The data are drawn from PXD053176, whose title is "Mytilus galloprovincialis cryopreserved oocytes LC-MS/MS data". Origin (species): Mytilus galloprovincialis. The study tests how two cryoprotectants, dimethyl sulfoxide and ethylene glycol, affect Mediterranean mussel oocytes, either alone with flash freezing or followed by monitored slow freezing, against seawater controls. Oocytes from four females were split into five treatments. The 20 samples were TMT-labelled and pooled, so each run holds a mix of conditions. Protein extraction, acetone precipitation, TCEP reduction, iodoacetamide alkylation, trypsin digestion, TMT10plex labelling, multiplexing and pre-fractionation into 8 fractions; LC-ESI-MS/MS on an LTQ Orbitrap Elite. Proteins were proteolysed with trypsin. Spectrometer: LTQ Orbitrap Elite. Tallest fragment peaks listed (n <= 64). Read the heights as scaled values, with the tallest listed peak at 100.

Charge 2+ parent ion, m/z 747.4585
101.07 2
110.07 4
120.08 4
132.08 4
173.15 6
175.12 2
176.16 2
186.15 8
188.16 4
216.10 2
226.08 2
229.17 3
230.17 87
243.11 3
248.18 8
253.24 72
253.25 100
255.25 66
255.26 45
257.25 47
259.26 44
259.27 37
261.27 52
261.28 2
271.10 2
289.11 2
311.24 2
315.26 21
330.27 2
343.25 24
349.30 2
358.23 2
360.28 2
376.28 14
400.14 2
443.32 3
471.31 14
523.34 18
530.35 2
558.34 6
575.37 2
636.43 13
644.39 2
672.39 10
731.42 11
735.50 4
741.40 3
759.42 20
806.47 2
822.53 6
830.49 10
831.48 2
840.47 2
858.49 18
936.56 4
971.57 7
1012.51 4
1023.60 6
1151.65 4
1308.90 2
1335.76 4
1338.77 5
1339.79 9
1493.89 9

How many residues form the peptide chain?
The peptide has 9 residues.

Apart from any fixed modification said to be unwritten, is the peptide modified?
Yes, as follows: a TMT 6/10/11-plex tag on the N-terminus and a TMT 6/10/11-plex tag on K9.

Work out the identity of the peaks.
[(376.28, "y1"), (523.34, "y2"), (636.43, "y3"), (735.50, "y4"), (822.53, "y5"), (936.56, "y6"), (1023.60, "y7"), (343.25, "b1"), (471.31, "b2"), (558.34, "b3"), (672.39, "b4"), (759.42, "b5"), (858.49, "b6"), (971.57, "b7"), (741.40, "b5-H2O"), (315.26, "a1"), (443.32, "a2"), (530.35, "a3"), (644.39, "a4"), (731.42, "a5"), (830.49, "a6"), (271.10, "internal-SNS-H2O"), (289.11, "internal-SNS"), (101.07, "imm. Q"), (120.08, "imm. F"), (230.17, "tag ion")]

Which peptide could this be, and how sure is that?
1. [TMT6plex]-LQSNSVIFK[TMT6plex]	confident

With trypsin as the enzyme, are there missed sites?
Zero.

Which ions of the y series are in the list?
y1, y2, y3, y4, y5, y6 and y7.

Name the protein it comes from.
FACT complex subunit SSRP1 (MGAL_10B046585, A0A8B6FLV3), residues 31 to 39 (shared; other genes: 1).